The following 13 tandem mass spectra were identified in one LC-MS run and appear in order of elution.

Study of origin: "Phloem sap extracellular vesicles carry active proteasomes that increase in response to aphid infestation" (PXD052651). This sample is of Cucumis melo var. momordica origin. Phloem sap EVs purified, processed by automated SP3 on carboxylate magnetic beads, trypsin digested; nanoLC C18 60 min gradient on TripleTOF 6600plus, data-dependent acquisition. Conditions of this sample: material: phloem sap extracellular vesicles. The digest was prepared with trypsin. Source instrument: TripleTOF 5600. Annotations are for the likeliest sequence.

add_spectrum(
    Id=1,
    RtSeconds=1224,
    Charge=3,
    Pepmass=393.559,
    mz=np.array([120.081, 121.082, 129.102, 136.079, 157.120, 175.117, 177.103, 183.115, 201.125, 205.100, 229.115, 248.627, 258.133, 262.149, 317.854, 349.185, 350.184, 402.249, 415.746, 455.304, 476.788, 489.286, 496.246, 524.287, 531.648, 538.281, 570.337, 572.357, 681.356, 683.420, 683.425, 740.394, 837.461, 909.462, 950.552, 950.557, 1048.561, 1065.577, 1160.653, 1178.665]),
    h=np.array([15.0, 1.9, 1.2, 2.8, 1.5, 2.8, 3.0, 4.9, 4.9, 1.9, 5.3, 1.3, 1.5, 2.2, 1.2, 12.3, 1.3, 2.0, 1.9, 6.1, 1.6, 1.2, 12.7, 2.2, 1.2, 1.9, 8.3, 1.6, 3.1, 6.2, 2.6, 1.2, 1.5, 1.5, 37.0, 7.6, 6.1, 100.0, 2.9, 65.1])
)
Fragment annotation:
175.117,y1 +R
262.149,y2 +S
349.185,y3 +S
496.246,y4 +F
248.627,y4 2+
681.356,y6 +GK
837.461,y7 +R
950.552,y8 +I
1065.577,y9 +D
229.115,b2 +LD
683.420,b6
415.746,b7 2+ +F
1048.561,y9-NH3
524.287,y9-H2O 2+
201.125,a2
455.304,internal-IRGK
489.286,internal-RGKF
120.081,imm. F
121.082,imm. F isotope
ID: LDIRGKFSSR (confidence 99%)
PTMs: none; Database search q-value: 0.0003; Neutral mass: 1177.655 Da

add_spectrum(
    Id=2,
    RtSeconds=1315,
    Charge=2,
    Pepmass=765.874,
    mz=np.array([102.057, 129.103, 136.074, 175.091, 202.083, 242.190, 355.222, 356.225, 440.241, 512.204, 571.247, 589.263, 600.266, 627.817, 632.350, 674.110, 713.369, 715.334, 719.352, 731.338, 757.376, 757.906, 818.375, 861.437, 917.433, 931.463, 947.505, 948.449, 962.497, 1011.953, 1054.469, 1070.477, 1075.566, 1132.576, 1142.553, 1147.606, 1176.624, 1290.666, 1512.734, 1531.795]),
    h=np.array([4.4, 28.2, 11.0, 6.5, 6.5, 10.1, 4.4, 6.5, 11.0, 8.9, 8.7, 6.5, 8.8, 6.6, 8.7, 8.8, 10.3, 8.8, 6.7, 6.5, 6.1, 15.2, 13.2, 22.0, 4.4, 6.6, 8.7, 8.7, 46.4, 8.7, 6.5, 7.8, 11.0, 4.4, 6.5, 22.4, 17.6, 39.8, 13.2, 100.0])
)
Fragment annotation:
818.375,y7
931.463,y8 +L
627.817,y11 2+ +VSH
600.266,b5
713.369,b6 +L
129.103,y1-H2O
ID: EFVSHLTQSMHSK (confidence 90%)
PTMs: none; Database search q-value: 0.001; Neutral mass: 1529.733 Da

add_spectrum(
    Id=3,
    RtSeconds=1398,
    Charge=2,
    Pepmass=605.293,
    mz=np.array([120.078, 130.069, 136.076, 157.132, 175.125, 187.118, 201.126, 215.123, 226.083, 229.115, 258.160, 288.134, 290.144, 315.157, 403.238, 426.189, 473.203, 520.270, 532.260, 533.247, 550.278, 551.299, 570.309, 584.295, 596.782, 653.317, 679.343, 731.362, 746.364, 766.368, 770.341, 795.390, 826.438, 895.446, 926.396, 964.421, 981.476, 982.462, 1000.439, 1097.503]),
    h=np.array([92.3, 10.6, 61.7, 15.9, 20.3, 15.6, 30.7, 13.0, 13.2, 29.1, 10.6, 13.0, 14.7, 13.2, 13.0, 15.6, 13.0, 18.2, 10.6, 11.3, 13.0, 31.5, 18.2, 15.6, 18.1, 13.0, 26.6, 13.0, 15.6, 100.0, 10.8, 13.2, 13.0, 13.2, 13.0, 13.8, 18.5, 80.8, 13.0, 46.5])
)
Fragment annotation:
290.144,y2 +DR
679.343,y5 +EFI
766.368,y6 +S
981.476,y8 +SQ
229.115,b2 +LD
964.421,y8-NH3
426.189,b4-H2O
201.126,a2
596.782,parent-NH3 2+
120.078,imm. F
ID: LDSQSEFIDR (confidence 90%)
PTMs: none; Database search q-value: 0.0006; Neutral mass: 1208.571 Da

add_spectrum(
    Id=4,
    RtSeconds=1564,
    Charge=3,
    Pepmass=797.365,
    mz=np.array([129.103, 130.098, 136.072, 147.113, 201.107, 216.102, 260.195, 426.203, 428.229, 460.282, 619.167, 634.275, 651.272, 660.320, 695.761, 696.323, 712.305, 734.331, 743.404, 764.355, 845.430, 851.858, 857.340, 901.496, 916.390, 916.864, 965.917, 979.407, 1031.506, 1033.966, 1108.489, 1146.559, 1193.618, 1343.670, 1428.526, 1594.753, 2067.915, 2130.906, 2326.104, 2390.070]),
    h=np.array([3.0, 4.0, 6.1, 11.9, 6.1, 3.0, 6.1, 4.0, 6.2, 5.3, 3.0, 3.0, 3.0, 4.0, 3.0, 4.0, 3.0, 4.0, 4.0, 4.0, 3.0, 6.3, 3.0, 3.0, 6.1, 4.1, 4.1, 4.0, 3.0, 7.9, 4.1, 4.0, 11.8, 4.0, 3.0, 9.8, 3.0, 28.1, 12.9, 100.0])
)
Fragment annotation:
147.113,y1 +K
260.195,y2 +I
460.282,y4 +AE
1031.506,y9
1146.559,y10 +D
428.229,b3 +RRD
851.858,b14 2+
916.390,b15 2+ +E
965.917,b16 2+ +V
2130.906,b18 +AE
129.103,y1-H2O
1108.489,y19-H2O 2+
ID: RRDNPEAM(ox)EEDVEDEVAEIK (confidence 90%)
PTMs: oxidation on M8; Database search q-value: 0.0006; Neutral mass: 2389.073 Da

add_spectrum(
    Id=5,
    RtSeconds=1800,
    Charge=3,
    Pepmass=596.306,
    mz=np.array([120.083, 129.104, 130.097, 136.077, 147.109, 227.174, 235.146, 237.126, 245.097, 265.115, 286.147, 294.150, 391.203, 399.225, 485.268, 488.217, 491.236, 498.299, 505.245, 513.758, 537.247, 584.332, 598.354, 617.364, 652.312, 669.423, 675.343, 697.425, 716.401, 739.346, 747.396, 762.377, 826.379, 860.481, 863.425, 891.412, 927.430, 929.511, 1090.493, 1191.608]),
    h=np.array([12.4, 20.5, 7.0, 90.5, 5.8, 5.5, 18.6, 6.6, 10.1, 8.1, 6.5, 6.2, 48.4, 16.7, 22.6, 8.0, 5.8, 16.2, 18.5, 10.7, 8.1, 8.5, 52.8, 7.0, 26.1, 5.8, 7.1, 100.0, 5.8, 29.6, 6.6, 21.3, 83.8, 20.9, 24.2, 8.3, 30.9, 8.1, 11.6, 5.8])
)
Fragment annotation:
294.150,y2 +M(ox)K
391.203,y3 +P
505.245,y4 +N
652.312,y5 +F
739.346,y6 +S
826.379,y7 +S
927.430,y8 +T
1090.493,y9 +Y
485.268,b5
598.354,b6 +L
697.425,b7 +V
860.481,b8 +Y
747.396,b14 2+
129.104,y1-H2O
488.217,y4-NH3
675.343,y6-CH4SO
762.377,y7-CH4SO
863.425,y8-CH4SO
227.174,internal-IL
245.097,internal-PM(ox)
399.225,internal-GDIL
120.083,imm. F
136.077,imm. Y
ID: AKGDILVYTSSFNPM(ox)K (confidence 99%)
PTMs: oxidation on M15; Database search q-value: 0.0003; Neutral mass: 1785.896 Da

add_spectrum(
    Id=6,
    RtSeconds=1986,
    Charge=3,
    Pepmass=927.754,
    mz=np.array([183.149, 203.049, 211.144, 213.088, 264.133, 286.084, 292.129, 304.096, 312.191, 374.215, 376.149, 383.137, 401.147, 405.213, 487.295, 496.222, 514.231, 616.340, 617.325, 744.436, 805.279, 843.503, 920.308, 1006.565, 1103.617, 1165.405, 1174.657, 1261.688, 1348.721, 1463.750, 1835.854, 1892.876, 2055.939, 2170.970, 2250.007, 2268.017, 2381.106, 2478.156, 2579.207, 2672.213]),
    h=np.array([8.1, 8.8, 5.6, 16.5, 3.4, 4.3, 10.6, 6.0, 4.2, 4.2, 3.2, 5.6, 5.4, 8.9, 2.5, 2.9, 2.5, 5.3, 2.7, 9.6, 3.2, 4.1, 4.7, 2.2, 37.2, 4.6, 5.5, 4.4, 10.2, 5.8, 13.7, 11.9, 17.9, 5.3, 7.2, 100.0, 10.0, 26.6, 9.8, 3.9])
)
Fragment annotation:
374.215,y3 +AQR
487.295,y4 +I
616.340,y5 +E
744.436,y6 +K
843.503,y7 +V
1006.565,y8 +Y
1103.617,y9 +P
1174.657,y10 +A
1261.688,y11 +S
1348.721,y12 +S
1463.750,y13 +D
1835.854,y16 +PC(cam)D
1892.876,y17 +G
2055.939,y18 +Y
2170.970,y19 +D
2268.017,y20 +P
2381.106,y21 +L
2478.156,y22 +P
2579.207,y23 +T
203.049,b1 +(ac)-C(cam)
304.096,b2 +T
401.147,b3 +P
514.231,b4 +L
2250.007,y20-H2O
286.084,b2-H2O
383.137,b3-H2O
496.222,b4-H2O
183.149,internal-PL-CO
211.144,internal-PL
213.088,internal-PD
312.191,internal-TPL
376.149,internal-PDY
617.325,internal-PYVKE
ID: (ac)-C(cam)TPLPDYGPC(cam)DDSSAPYVKEIAQR (confidence 99%)
PTMs: acetylation on the N-terminus, carbamidomethylation on C1 and carbamidomethylation on C10; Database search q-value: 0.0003; Neutral mass: 2780.240 Da

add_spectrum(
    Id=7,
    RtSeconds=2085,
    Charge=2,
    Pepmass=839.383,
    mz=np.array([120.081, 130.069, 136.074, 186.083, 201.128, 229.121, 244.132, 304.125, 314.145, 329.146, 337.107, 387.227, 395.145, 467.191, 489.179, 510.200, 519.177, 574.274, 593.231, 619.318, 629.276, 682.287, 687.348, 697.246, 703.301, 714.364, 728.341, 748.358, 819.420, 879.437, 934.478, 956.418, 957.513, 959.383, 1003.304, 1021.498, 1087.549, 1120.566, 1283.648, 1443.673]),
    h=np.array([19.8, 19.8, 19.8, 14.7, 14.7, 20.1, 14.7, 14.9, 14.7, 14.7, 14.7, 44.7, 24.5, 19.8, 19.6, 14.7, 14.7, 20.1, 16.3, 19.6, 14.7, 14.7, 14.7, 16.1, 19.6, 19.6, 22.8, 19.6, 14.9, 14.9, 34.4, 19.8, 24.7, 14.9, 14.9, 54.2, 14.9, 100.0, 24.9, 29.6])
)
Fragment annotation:
934.478,y8
1021.498,y9 +S
1120.566,y10 +V
1283.648,y11 +Y
1443.673,y12 +C(cam)
395.145,b3 +SFC(cam)
957.513,y9-CH4SO
120.081,imm. F
136.074,imm. Y
ID: SFC(cam)YVSDM(ox)VDGLIR (confidence 90%)
PTMs: carbamidomethylation on C3 and oxidation on M8; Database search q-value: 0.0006; Neutral mass: 1676.751 Da

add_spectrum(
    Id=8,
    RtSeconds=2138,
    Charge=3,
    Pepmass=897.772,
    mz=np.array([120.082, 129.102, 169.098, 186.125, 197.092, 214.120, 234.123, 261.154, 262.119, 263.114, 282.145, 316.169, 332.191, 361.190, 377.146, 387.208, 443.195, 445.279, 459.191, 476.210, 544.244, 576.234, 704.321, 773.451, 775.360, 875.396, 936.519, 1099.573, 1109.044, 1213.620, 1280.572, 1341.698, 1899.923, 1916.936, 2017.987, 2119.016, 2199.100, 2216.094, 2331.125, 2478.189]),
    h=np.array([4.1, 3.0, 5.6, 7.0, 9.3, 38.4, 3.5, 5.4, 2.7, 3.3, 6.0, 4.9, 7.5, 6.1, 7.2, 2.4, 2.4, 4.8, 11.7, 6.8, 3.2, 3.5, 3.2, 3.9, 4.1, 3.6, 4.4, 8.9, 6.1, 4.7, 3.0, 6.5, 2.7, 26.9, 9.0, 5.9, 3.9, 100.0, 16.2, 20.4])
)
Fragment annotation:
261.154,y2 +NK
332.191,y3 +A
445.279,y4 +L
773.451,y7 +TNL
936.519,y8 +Y
1099.573,y9 +Y
1213.620,y10 +N
1341.698,y11 +K
1916.936,y16
2017.987,y17 +T
2119.016,y18 +T
2216.094,y19 +P
2331.125,y20 +D
2478.189,y21 +F
214.120,b2 +VN
361.190,b3 +F
476.210,b4 +D
775.360,b7 +PTT
129.102,y1-H2O
1899.923,y16-NH3
2199.100,y19-NH3
197.092,b2-NH3
459.191,b4-NH3
186.125,a2
234.123,internal-NF-CO
262.119,internal-NF
377.146,internal-NFD
576.234,internal-PDTFD
704.321,internal-PDTFDK
120.082,imm. F
ID: VNFDPTTPDTFDKNYYTNLLANK (confidence 99%)
PTMs: none; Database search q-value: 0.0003; Neutral mass: 2690.294 Da

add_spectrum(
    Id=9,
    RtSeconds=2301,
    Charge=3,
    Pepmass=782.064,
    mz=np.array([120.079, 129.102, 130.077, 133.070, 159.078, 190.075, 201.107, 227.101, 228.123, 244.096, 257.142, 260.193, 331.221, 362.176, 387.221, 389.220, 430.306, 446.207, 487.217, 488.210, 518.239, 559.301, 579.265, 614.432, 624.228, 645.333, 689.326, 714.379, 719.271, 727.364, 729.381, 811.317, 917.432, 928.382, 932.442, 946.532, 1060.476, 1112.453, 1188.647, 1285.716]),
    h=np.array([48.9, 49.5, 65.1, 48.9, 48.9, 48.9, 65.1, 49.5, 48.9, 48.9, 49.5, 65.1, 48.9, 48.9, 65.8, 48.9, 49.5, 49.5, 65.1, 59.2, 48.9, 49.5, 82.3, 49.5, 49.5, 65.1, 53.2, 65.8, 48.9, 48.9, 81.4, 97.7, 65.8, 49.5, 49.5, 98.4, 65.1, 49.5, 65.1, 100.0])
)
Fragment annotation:
260.193,y2 +LK
430.306,y4 +VA
614.432,y6 +IA
946.532,y9 +M(ox)QG
1188.647,y11 +EI
1285.716,y12 +P
559.301,b6
129.102,y1-H2O
446.207,internal-IM(ox)QG
ID: VLGASMC(cam)GPDAPEIM(ox)QGIAVALK (confidence 90%)
PTMs: carbamidomethylation on C7 and oxidation on M15; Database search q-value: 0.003; Neutral mass: 2343.170 Da

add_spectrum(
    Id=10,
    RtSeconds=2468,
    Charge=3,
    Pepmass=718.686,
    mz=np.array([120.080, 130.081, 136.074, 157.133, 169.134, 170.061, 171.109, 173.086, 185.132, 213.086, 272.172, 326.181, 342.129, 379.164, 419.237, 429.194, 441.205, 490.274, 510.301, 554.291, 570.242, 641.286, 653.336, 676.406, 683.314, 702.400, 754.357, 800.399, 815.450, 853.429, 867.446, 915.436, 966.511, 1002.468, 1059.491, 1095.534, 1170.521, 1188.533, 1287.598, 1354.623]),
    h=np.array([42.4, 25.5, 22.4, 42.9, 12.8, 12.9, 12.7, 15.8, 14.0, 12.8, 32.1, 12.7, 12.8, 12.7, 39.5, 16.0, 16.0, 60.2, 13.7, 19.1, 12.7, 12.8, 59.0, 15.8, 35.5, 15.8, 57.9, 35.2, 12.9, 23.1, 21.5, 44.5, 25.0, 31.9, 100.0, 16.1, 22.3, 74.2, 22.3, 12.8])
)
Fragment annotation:
272.172,y2 +PR
419.237,y3 +F
490.274,y4 +A
653.336,y5 +Y
800.399,y6 +F
915.436,y7 +D
1002.468,y8 +S
1059.491,y9 +G
1188.533,y10 +E
1287.598,y11 +V
185.132,b2 +AI
429.194,b4 +ED
754.357,b7 +PEV
867.446,b8 +L
966.511,b9 +V
1354.623,b13
1170.521,y10-H2O
157.133,a2
213.086,internal-DP
342.129,internal-EDP
120.080,imm. F
136.074,imm. Y
ID: AIEDPEVLVEGSDFYAFPR (confidence 99%)
PTMs: none; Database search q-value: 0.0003; Neutral mass: 2153.036 Da

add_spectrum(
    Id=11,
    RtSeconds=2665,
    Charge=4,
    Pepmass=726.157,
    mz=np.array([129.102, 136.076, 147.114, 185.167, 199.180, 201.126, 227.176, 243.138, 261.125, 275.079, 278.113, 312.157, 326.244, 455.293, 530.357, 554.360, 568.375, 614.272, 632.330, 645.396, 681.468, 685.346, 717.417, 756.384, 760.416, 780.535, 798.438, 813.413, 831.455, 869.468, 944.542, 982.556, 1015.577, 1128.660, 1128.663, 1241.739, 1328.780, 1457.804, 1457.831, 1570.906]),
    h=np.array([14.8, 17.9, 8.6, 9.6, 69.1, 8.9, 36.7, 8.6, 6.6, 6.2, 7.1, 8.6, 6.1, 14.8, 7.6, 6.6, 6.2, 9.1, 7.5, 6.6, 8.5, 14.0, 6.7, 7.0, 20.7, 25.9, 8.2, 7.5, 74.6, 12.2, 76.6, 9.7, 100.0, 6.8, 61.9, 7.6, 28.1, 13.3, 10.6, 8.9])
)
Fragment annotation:
147.114,y1 +K
530.357,y5
645.396,y6 +D
760.416,y7 +D
831.455,y8 +A
944.542,y9 +L
1015.577,y10 +A
1128.663,y11 +L
1241.739,y12 +I
1328.780,y13 +S
1457.831,y14 +E
1570.906,y15 +L
227.176,b2 +LL
326.244,b3 +V
568.375,b5 +NK
681.468,b6 +L
780.535,b7 +V
129.102,y1-H2O
199.180,a2
275.079,internal-NC(cam)
278.113,internal-YN
136.076,imm. Y
ID: LLVNKLVYNNC(cam)LESILALADDKAALK (confidence 99%)
PTMs: carbamidomethylation on C11; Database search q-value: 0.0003; Neutral mass: 2900.599 Da

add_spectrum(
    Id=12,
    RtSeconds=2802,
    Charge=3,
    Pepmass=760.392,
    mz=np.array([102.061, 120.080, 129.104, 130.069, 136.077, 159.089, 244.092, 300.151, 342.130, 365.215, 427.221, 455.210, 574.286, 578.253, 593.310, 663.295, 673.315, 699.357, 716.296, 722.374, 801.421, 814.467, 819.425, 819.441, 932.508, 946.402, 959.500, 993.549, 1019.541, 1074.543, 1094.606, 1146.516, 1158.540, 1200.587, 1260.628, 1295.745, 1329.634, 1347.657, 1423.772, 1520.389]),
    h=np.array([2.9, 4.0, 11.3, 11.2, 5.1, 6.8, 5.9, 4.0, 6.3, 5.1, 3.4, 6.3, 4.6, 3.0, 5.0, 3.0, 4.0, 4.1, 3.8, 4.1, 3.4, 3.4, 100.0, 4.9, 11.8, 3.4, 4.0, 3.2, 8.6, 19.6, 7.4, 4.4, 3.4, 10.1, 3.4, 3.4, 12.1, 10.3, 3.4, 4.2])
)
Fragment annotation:
365.215,y3 +FAK
722.374,y6 +EDL
819.425,y7 +P
932.508,y8 +I
1019.541,y9 +S
1074.543,b9
1260.628,b10 +W
1347.657,b11 +S
801.421,y7-H2O
244.092,internal-EN
342.130,internal-PED
427.221,internal-SIPE
455.210,internal-IPED
673.315,internal-PEDLFA
120.080,imm. F
159.089,imm. W
ID: IKENLDVFDWSIPEDLFAK (confidence 90%)
PTMs: none; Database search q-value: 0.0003; Neutral mass: 2278.154 Da

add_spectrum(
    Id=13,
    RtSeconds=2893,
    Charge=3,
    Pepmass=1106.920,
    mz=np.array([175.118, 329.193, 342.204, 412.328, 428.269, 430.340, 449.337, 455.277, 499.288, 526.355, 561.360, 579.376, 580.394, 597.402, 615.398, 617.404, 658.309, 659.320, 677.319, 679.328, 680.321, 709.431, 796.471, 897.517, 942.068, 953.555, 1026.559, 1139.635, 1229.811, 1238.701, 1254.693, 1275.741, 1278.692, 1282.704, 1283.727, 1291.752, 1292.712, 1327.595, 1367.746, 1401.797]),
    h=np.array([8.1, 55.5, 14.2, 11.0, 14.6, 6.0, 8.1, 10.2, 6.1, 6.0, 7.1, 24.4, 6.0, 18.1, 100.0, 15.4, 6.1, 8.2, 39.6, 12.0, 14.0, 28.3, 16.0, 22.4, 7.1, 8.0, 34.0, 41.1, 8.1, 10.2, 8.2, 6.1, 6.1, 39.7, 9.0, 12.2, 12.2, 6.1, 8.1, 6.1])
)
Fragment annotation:
175.118,y1 +R
329.193,y3 +PG
428.269,y4 +V
709.431,y7 +PLA
796.471,y8 +S
897.517,y9 +T
1026.559,y10 +E
1139.635,y11 +I
1238.701,y12 +V
1367.746,y13 +E
342.204,b3 +EVL
499.288,internal-IKEQ
ID: EVLLVSNIKEQFSTDFTEVIETSPLAVPGR (confidence 90%)
PTMs: none; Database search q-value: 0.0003; Neutral mass: 3317.738 Da